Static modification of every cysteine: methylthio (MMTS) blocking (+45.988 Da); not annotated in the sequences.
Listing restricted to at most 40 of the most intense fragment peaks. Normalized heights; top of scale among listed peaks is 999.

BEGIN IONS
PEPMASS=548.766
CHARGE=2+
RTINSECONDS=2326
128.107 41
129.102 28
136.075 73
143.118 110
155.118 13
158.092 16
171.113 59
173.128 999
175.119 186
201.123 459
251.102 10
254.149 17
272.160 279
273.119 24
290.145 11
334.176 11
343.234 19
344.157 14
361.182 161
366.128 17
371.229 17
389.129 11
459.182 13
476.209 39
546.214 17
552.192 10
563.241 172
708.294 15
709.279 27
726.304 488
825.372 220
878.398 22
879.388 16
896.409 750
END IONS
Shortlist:
#1 TVAVYSDADR (confidence 0.99)
Molecular formula: C46H73N13O18
Theoretical neutral mass: 1095.5197 Da
Bond coverage: 8 of 9
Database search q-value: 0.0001
Protein's organism: Marchantia polymorpha
Observed mass: 1095.517 Da
Order not fixed by the main ion series: T1-V2
Interpreted peaks: 173.128 a2; 896.409 y8; 726.304 y6; 201.123 b2; 272.160 b3; 825.372 y7; 175.119 y1; 563.241 y5; 361.182 y3; 143.118 int VA-CO; 136.075 Imm-Y; 171.113 int VA; 476.209 y4; 709.279 y6-NH3; 273.119 y2-NH3; 878.398 y8-H2O; 343.234 a4; 371.229 b4; 366.128 int YSD; 254.149 b3-H2O; 546.214 y5-NH3; 158.092 y1-NH3; 879.388 y8-NH3; 708.294 y6-H2O; 344.157 y3-NH3; 459.182 y4-NH3; 389.129 int SDAD; 334.176 int AVY; 290.145 y2; 251.102 int YS

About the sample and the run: The origin of the sample is Marchantia polymorpha. Proteolysis was carried out with trypsin. Mass spectrometer Orbitrap Exploris 480, fragmentation HCD.